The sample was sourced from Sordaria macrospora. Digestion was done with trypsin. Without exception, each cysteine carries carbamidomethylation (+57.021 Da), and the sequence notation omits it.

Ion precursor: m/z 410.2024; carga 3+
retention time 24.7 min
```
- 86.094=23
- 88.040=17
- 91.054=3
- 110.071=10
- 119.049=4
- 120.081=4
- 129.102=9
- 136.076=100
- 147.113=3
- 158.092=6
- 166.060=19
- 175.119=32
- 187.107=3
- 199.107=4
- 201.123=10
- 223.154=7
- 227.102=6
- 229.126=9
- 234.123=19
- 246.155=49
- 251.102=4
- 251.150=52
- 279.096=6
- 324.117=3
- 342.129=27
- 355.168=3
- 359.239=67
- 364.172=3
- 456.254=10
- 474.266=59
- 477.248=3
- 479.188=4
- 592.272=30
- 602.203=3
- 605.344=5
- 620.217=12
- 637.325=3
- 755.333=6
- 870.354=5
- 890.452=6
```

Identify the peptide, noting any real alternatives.
IHPEDYDLAR
Confidence: 0.99
Other contenders: n/a

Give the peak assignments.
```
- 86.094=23 [unknown]
- 88.040=17 [Imm-D]
- 91.054=3 [unknown]
- 110.071=10 [Imm-H]
- 119.049=4 [unknown]
- 120.081=4 [unknown]
- 129.102=9 [unknown]
- 136.076=100 [Imm-Y]
- 147.113=3 [unknown]
- 158.092=6 [y1-17]
- 166.060=19 [unknown]
- 175.119=32 [y1]
- 187.107=3 [unknown]
- 199.107=4 [internal PE-28]
- 201.123=10 [unknown]
- 223.154=7 [a2]
- 227.102=6 [internal PE]
- 229.126=9 [y2-17]
- 234.123=19 [unknown]
- 246.155=49 [y2]
- 251.102=4 [internal DY-28]
- 251.150=52 [b2]
- 279.096=6 [internal DY]
- 324.117=3 [internal PED-18]
- 342.129=27 [internal PED]
- 355.168=3 [unknown]
- 359.239=67 [y3]
- 364.172=3 [unknown]
- 456.254=10 [y4-18]
- 474.266=59 [y4]
- 477.248=3 [b4]
- 479.188=4 [internal HPED]
- 592.272=30 [b5]
- 602.203=3 [unknown]
- 605.344=5 [unknown]
- 620.217=12 [internal PEDYD]
- 637.325=3 [y5]
- 755.333=6 [b6]
- 870.354=5 [b7]
- 890.452=6 [unknown]
```

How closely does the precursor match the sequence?
A theoretical m/z of 410.2034 puts the error at -2.5 ppm.

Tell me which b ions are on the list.
b2, b4, b5, b6 and b7.